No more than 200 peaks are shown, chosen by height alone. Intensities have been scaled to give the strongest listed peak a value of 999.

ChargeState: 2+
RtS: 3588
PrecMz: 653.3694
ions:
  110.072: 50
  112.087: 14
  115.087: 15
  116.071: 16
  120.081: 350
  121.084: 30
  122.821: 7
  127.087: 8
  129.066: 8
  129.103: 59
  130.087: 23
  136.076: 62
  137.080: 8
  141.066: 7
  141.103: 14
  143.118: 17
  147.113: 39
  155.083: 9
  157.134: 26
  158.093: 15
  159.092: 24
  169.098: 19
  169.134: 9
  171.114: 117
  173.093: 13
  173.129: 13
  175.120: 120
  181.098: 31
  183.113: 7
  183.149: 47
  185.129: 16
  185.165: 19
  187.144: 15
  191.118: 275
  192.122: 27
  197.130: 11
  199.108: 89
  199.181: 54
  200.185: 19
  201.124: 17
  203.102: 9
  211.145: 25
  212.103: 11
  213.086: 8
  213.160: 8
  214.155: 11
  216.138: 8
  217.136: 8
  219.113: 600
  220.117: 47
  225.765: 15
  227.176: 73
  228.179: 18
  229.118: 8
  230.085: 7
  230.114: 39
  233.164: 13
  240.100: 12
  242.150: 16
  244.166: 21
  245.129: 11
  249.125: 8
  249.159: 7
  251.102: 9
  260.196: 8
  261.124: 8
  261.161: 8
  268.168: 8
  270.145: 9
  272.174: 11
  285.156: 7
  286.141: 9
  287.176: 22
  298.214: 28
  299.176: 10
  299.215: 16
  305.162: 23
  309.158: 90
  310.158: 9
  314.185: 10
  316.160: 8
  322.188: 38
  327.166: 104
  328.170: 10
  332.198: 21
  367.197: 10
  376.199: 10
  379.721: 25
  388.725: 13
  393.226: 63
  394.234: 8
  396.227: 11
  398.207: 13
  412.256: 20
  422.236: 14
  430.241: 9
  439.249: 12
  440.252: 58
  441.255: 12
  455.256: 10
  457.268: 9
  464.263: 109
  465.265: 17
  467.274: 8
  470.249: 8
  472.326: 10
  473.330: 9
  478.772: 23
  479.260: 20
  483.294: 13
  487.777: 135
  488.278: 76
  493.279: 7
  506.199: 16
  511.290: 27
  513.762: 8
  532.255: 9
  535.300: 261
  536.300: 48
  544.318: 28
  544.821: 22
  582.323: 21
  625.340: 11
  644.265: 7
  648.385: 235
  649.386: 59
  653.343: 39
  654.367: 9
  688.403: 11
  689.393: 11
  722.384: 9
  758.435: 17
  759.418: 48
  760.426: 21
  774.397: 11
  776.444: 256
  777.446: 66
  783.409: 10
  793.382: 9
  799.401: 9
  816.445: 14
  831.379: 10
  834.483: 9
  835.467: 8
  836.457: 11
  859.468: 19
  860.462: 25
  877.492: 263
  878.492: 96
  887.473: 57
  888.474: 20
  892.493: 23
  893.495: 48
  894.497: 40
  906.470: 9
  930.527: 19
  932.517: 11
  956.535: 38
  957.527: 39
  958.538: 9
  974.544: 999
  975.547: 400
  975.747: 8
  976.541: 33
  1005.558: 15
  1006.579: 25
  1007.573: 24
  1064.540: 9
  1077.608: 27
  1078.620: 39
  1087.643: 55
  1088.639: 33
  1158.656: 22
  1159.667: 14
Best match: FALPTQLAAAFR
Confidence: secure
PTMs: none
Bond coverage: 11 of 11
Neutral mass: 1304.724 Da
Assigned peaks: y1 = 175.120; y2 = 322.188; y3 = 393.226; y4 = 464.263; y5 = 535.300; y6 = 648.385; y7 = 776.444; y7++ = 388.725; y8 = 877.492; y8++ = 439.249; y9 = 974.544; y9++ = 487.777; y10++ = 544.318; y11 = 1158.656; b2 = 219.113; b3 = 332.198; y1-NH3 = 158.093; y2-NH3 = 305.162; y3-NH3 = 376.199; y7-NH3 = 759.418; y8-NH3 = 860.462; y8-H2O++ = 430.241; y9-H2O = 956.535; y9-H2O++ = 478.772; y9-NH3++ = 479.260; b3-H2O = 314.185; a2 = 191.118; int. AL-CO = 157.134; int. PT-CO = 171.114; int. PT-H2O = 181.098; int. LP-CO = 183.149; int. AL = 185.129; int. PT = 199.108; int. LP = 211.145; int. TQ-H2O = 212.103; int. QL-CO = 214.155; int. TQ = 230.114; int. QL = 242.150; int. PTQ-H2O = 309.158; int. PTQ = 327.166; int. LPTQ = 440.252; int. PTQLA = 511.290; int. PTQLAA = 582.323; immonium R-NH3 = 112.087; immonium F = 120.081; immonium F M+1 = 121.084; a2 M+1 = 192.122; b2 M+1 = 220.117; int. PTQ-H2O M+1 = 310.158; int. PTQ M+1 = 328.170; int. LPTQ M+1 = 441.255; y4 M+1 = 465.265; y9++ M+1 = 488.278; y5 M+1 = 536.300; y10++ M+1 = 544.821; y6 M+1 = 649.386; y7-NH3 M+1 = 760.426; y7 M+1 = 777.446; y8 M+1 = 878.492; y9 M+1 = 975.547; y11 M+1 = 1159.667

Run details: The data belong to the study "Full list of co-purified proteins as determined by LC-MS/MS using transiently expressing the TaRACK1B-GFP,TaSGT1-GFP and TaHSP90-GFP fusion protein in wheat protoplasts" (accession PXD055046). Sample: Triticum aestivum. The sample: material: protoplasts; genotype: transient expression of TaSGT1-GFP; treatment: bait TaSGT1-GFP; time: 16 h after transfection; extract: immunoprecipitation eluate. Proteolysis: trypsin. Fragmentation was carried out by HCD.